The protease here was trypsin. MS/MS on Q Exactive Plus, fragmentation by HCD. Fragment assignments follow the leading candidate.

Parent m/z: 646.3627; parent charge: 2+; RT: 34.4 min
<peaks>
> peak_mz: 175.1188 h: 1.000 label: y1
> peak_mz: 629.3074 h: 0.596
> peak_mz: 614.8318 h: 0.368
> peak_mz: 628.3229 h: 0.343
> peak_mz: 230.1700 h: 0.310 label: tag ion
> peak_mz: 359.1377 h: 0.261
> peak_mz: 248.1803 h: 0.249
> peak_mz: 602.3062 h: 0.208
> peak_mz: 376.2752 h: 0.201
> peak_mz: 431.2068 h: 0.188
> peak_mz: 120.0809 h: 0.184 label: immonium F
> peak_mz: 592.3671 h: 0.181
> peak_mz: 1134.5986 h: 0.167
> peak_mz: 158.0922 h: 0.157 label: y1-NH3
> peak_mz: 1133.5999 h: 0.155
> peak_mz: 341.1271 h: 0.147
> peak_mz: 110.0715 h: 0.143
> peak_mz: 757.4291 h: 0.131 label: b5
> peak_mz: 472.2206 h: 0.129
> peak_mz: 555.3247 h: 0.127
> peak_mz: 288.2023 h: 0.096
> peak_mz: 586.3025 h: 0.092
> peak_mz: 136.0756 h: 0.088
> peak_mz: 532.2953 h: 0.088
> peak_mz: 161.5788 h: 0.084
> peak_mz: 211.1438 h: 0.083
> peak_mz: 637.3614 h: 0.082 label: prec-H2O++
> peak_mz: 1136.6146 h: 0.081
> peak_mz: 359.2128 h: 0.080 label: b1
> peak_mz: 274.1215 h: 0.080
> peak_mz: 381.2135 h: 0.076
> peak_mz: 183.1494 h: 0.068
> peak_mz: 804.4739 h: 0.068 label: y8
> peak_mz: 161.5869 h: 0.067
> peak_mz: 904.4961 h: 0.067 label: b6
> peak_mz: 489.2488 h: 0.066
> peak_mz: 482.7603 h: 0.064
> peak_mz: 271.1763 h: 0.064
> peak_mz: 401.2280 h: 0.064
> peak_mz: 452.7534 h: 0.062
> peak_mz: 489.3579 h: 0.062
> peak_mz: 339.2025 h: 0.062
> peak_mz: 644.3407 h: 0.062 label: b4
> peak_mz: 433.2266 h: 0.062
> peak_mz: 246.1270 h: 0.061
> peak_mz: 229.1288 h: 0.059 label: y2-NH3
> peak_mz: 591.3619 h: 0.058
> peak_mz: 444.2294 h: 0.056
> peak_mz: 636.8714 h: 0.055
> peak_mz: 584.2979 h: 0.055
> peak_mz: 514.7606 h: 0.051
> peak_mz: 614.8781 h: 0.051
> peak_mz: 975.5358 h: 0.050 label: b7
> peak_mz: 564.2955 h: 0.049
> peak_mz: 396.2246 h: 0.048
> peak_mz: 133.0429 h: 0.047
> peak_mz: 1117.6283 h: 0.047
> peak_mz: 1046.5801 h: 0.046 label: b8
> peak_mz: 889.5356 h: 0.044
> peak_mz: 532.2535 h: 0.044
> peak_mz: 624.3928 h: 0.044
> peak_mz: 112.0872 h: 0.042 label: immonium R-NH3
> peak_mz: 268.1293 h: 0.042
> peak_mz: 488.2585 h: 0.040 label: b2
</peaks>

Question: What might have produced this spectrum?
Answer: [TMT6plex]-EEGVLFAAAR, almost certain

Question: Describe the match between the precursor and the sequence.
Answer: Calculated m/z 646.3640 implies an error of -2.0 ppm.

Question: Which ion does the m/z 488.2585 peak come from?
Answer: m/z 488.2585 is identified as b2, representing the first 2 residues (EE), charge 1+.

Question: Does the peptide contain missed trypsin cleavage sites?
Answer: Count: 0.